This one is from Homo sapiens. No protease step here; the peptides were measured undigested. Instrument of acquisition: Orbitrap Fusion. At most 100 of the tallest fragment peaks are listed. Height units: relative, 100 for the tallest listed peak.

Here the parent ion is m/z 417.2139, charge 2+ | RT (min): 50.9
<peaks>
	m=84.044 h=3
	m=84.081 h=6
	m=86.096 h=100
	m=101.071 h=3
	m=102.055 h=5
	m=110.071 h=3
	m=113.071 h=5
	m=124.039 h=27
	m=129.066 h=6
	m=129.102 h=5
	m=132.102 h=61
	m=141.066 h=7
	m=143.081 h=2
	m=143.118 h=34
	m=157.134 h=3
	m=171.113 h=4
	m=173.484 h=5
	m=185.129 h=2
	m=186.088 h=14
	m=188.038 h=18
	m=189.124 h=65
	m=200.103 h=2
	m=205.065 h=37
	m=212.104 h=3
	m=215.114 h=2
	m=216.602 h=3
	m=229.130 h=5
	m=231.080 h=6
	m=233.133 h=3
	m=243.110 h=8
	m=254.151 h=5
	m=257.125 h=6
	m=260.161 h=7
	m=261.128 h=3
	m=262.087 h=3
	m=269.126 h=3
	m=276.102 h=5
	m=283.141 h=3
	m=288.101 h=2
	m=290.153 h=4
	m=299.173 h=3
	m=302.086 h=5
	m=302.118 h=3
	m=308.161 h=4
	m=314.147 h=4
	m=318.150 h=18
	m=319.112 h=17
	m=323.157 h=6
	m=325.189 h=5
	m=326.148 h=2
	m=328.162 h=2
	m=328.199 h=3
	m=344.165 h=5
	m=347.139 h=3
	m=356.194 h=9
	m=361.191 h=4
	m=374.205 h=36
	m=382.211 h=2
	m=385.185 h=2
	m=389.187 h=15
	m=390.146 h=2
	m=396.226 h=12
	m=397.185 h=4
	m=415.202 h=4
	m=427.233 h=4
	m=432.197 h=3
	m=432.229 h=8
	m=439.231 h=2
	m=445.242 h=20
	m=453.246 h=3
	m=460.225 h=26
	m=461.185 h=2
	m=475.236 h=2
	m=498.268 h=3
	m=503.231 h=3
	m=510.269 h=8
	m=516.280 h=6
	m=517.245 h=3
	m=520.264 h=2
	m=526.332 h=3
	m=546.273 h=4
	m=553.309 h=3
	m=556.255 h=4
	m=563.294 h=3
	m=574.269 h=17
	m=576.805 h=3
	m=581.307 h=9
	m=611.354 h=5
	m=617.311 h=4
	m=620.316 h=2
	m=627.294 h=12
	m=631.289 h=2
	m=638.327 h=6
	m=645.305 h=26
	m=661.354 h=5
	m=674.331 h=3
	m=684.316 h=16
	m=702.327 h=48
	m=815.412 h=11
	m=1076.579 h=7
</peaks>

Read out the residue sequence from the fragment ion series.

Precursor neutral mass is 832.413 Da (m/z 417.2139, charge state 2+).

Reading the y ions from the C-terminus, with water plus a proton (19.018) as the start:
y1 132.102: +113.084 = L/I
y2 189.124: +57.022 = G
y3 260.161: +71.037 = A
y? 374.205: +114.044 = maybe N, or G + G
y? 445.242: +71.037 = A
y? 516.280: +71.038 = A
Last y ion to MH+: 317.14 = a gap of unknown composition

b ions in order from the N-terminus, measured from a proton (1.007):
b2 205.065: +204.058 = a gap that may be C + T, or G + M(+15.99) (this step gives no order)
b3 318.150: +113.085 = L/I
b4 389.187: +71.037 = A
b5 460.225: +71.038 = A
b6 517.245: +57.020 = G
b7 574.269: +57.024 = G
b8 645.305: +71.036 = A
b9 702.327: +57.022 = G
Remainder from the last b ion to MH+ minus water: 113.08 = L/I

That gives [204.058 Da]LAAGGAGL; these steps do not settle the rest. L = Leu or Ile.

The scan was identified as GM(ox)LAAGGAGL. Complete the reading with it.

204.058 = GM(ox) (calculated 204.057)
Peptide mass: 832.411 Da (calculated).

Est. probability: 0.99
Annotated peaks:
- imm. L/I, 86.096
- y2+, 189.124
- y1+, 132.102
- b9+, 702.327
- b2+, 205.065
- y5+, 374.205
- b5+, 460.225
- b8+, 645.305
- y6+, 445.242
- b3+, 318.150
- b7+, 574.269
- b9-H2O+, 684.316
- b4+, 389.187
- int(AGG), 186.088
- b5-CH4SO+, 396.226
- b8-H2O+, 627.294
- b8-CH4SO+, 581.307
- b7-CH4SO+, 510.269
- int(GGAG), 243.110
- a5+, 432.229
- b2-CH4SO+, 141.066
- y3+, 260.161
- y7+, 516.280
- int(AG), 129.066
- int(AAGG), 257.125
- b9-CH4SO+, 638.327
- b4-CH4SO+, 325.189
- b3-CH4SO+, 254.151
- a8+, 617.311
- b7-H2O+, 556.255
- a7+, 546.273
- a4+, 361.191
- y2-H2O+, 171.113
- a3+, 290.153
- int(AG-CO), 101.071
- y4-H2O+, 299.173
- b6+, 517.245
- int(LA-CO), 157.134
- int(M(ox)L-CO), 233.133
- int(M(ox)L), 261.128
- b6-CH4SO+, 453.246
- a9+, 674.331
- int(LA), 185.129
- int(AA), 143.081
- int(AAG), 200.103